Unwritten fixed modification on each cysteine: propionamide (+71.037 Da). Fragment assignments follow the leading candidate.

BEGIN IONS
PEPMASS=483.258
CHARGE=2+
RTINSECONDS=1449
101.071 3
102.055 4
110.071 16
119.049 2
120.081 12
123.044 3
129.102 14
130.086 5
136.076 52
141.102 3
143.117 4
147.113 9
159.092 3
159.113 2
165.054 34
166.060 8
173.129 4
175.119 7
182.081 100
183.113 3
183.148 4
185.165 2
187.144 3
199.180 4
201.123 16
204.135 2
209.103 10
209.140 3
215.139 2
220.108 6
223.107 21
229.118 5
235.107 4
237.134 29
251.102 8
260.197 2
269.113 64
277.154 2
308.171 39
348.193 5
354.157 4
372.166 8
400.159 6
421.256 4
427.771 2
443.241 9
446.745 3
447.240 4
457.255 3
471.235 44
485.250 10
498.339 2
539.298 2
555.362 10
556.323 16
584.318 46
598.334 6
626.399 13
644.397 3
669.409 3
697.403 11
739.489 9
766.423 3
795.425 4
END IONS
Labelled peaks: 182.081 y1, 269.113 y2, 136.076 immonium Y, 584.318 b5, 471.235 b4, 308.171 b3, 237.134 b2, 201.123 int IS, 556.323 a5, 110.071 immonium H, 697.403 b6, 485.250 int HAYI, 209.103 int HA, 443.241 a4, 251.102 y2-H2O, 372.166 int HAY, 348.193 int AYI, 235.107 int AY, 173.129 int IS-CO, 209.140 a2, 669.409 a6, 766.423 b7-H2O, 183.113 int IS-H2O, 277.154 int YI
Leading candidate: VHAYIISY (prob. 0.99)
Modifications: none
Calculated monoisotopic mass: 964.5018 Da
Intensity explained: 68%
Bond coverage: 6 of 7
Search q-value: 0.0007
Measured neutral mass: 964.501 Da
Peptide ends: one end was not made by the enzyme

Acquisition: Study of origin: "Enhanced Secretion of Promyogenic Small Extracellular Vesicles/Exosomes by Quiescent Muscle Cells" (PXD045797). Sample organism: Mus musculus. Sample details: strain: C2C12A2 myoblast subclone; material: small extracellular vesicles (exosomes) from culture supernatant; extract: ultracentrifugation exosome pellet, SDS-PAGE in-gel trypsin digest. Digest: trypsin. Instrument and fragmentation method: Orbitrap Exploris 240, HCD.